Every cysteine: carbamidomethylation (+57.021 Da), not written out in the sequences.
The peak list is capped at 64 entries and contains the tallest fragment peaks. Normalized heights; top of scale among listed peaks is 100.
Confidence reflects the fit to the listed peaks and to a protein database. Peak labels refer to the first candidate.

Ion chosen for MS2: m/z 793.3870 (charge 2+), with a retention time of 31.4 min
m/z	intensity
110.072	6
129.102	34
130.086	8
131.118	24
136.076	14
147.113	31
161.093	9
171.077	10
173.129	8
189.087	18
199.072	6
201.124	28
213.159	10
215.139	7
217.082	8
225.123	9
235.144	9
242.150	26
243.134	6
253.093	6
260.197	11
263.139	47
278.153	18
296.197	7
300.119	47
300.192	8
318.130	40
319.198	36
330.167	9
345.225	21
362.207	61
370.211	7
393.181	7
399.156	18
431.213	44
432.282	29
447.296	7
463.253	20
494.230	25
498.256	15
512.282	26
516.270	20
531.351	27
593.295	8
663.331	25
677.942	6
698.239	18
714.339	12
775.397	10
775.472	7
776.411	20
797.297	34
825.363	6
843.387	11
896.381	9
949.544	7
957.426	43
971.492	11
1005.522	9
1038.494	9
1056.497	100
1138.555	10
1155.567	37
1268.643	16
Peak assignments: 147.113 = y1 +K | 260.197 = y2 +I | 512.282 = y4 +HD | 714.339 = y6 +SD | 843.387 = y7 +E | 957.426 = y8 +N | 1056.497 = y9 +V | 1155.567 = y10 +V | 1268.643 = y11 +L | 189.087 = b2 +TS | 318.130 = b3 +E | 431.213 = b4 +L | 129.102 = y1-H2O | 130.086 = y1-NH3 | 1038.494 = y9-H2O | 171.077 = b2-H2O | 300.119 = b3-H2O | 161.093 = a2 | 330.167 = int. SEL | 110.072 = imm. H
Proposed sequence: TSELVVNESDHDIK (prob. 99%)
Modified residues: none; Calculated monoisotopic mass: 1584.7631 Da; Error: -2.3 ppm; Explained intensity: 42%; Protein match: Rab GTPase domain-containing protein (A0A3Q0KDD7); Species: Schistosoma mansoni; Measured neutral mass: 1584.759 Da; Residues whose order the peaks leave open: T1-S2, S9-D10, H11-D12

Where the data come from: Derived from Schistosoma mansoni. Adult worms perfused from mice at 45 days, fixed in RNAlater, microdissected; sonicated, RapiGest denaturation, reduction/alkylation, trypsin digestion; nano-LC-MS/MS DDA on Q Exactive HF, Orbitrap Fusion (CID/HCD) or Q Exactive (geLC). Recorded for this sample: material: esophageal fragment; time: adult, 45 days after mouse infection. Proteins were subjected to digestion with trypsin.